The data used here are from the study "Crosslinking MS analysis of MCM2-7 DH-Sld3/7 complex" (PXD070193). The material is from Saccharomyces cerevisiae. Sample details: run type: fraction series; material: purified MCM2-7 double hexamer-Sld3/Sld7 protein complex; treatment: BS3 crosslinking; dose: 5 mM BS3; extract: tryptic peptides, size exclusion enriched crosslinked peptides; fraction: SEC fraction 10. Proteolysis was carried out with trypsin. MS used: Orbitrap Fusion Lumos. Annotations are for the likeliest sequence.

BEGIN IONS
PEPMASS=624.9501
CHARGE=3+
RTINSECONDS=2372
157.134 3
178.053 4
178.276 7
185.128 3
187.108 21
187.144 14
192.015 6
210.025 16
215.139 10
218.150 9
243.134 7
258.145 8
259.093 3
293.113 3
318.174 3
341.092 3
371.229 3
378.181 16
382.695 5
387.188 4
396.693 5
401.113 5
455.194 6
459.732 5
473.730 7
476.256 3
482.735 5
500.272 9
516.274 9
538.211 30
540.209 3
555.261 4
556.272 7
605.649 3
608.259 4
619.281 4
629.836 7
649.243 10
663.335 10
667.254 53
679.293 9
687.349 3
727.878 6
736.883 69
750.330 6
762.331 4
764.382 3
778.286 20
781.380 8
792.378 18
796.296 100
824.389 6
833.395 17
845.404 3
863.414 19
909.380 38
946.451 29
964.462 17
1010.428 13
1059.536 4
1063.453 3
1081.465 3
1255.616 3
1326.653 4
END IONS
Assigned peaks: y2 = 218.150, y3 = 378.181, y4 = 538.211, y5 = 667.254, y6 = 796.296, y7 = 909.380, y7^2 = 455.194, y8 = 1010.428, y9 = 1081.465, b2 = 185.128, b3 = 371.229, b4 = 500.272, b5 = 663.335, b6 = 792.378, b6^2 = 396.693, b7 = 863.414, b8 = 964.462, b8^2 = 482.735, y5-H2O = 649.243, y6-H2O = 778.286, y9-H2O = 1063.453, b7-H2O = 845.404, b8-H2O = 946.451, b8-H2O^2 = 473.730, b9-H2O = 1059.536, a2 = 157.134, a6 = 764.382, p-NH3^3 = 619.281, int(TL-CO) = 187.144, int(TL) = 215.139, int(LE) = 243.134, int(AK(+58.01)) = 258.145, int(EE) = 259.093, int(EY) = 293.113, int(AK(+58.01)E) = 387.188, int(K(+58.01)EYE) = 608.259
Match: LAK(+58.01)EYEATLEEC(+57.02)C(+57.02)AK
Chance of being right: 0.70